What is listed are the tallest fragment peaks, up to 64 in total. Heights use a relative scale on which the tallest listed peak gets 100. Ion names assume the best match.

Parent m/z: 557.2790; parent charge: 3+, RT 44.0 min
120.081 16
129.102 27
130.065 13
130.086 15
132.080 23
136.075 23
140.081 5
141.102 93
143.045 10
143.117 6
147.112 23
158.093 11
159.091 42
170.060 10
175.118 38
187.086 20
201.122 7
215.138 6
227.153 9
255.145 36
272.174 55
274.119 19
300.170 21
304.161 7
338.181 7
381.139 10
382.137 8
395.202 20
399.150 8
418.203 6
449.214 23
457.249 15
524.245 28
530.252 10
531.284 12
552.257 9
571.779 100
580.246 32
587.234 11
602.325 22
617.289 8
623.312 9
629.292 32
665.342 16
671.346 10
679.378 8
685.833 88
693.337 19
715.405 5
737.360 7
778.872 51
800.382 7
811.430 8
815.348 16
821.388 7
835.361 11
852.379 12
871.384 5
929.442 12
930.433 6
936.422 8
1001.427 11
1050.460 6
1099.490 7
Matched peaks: 175.118 -> y1; 272.174 -> y2; 457.249 -> y4; 671.346 -> y6; 800.382 -> y7; 571.779 -> y10^2; 629.292 -> y11^2; 685.833 -> y12^2; 778.872 -> y13^2; 300.170 -> b2; 158.093 -> y1-NH3; 255.145 -> y2-NH3; 159.091 -> imm W
Peptide candidates:
* IWLN(+0.98)GREEDVGQPR [near certain]
Modified residues: deamidation on N4 | Elemental formula: C72H112N22O24 | Monoisotopic mass: 1668.8220 Da | Intensity explained: 41% | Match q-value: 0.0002 | From protein: Diphosphomevalonate decarboxylase (Mvd, Q99JF5) | Residues: 66-79 | Protein's organism: Mus musculus

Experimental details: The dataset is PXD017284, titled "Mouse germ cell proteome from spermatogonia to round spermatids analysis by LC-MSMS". The specimen is from Mus musculus. Proteomic profiling of mouse male germ cells isolated at nine sub-stages of spermatogenesis, from spermatogonia through meiosis to round spermatids. Each sample's peptides were split into five high-pH fractions and each fraction was analysed three times. Protease for the digest: trypsin. Fragmentation: HCD; instrument: Q Exactive HF.